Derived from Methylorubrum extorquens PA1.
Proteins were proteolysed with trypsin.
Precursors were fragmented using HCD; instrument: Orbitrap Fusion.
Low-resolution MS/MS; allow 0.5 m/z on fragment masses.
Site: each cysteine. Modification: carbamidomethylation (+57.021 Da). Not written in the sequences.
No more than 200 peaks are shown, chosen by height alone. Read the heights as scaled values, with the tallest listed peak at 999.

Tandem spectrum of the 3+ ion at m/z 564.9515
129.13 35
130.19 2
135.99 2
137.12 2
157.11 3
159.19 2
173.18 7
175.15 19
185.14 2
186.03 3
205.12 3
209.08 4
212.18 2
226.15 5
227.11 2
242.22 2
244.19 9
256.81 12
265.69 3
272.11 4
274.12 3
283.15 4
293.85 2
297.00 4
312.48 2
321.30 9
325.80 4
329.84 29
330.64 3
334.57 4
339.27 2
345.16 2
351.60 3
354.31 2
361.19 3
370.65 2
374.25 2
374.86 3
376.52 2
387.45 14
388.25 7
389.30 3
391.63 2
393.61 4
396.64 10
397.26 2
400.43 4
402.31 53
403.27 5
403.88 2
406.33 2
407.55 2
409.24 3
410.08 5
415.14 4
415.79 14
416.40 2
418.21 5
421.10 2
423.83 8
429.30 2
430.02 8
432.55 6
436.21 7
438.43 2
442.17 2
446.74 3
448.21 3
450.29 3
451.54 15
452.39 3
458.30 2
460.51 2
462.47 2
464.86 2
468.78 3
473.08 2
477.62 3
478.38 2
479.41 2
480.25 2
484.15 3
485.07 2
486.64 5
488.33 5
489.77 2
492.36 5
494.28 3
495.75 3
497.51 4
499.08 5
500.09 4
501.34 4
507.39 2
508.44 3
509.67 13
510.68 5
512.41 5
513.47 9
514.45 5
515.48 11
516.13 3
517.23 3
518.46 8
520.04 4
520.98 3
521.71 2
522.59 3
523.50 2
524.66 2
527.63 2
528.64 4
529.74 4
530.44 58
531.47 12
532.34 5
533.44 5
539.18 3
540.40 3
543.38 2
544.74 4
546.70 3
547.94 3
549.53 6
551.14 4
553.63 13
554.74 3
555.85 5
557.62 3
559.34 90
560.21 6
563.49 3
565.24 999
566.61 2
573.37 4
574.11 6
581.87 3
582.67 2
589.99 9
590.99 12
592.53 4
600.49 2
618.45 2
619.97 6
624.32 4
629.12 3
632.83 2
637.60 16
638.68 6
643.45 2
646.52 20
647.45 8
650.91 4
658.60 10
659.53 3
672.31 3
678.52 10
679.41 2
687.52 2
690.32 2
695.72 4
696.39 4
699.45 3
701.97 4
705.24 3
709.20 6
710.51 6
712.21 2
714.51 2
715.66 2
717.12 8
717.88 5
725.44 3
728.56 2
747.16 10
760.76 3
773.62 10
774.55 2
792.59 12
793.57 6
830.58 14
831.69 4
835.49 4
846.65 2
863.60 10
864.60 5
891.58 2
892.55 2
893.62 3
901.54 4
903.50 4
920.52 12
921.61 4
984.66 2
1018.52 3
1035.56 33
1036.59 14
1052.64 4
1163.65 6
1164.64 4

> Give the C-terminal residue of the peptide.
R = arginine.

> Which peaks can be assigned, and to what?
175.15 -> y1, 402.31 -> y4, 530.44 -> y5, 658.60 -> y6, 329.84 -> y6(2+), 773.62 -> y7, 387.45 -> y7(2+), 830.58 -> y8, 415.79 -> y8(2+), 451.54 -> y9(2+), 589.99 -> y11(2+), 244.19 -> b3, 400.43 -> b4, 515.48 -> b5, 678.52 -> b6, 792.59 -> b7, 863.60 -> b8, 920.52 -> b9, 1035.56 -> b10, 518.46 -> b10(2+), 1163.65 -> b11, 646.52 -> b12(2+), 513.47 -> y5-17, 637.60 -> b12-18(2+), 559.34 -> parent-18(3+), 403.27 -> y4+i, 531.47 -> y5+i, 659.53 -> y6+i, 679.41 -> b6+i, 774.55 -> y7+i, 793.57 -> b7+i, 831.69 -> y8+i, 864.60 -> b8+i, 921.61 -> b9+i, 1036.59 -> b10+i, 1164.64 -> b11+i

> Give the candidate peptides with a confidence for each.
SGVRDYNAGDKQGAVR (0.99)

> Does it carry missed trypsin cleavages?
Uncut after R4 and K11; total 2.

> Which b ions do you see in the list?
b3, b4, b5, b6, b7, b8, b9, b10, b11 and b12.

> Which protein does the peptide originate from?
Exopolysaccharide biosynthesis protein (BK022_16795, A0A1S1NYF2), residues 68 to 83; it is shared, with other genes numbering 1.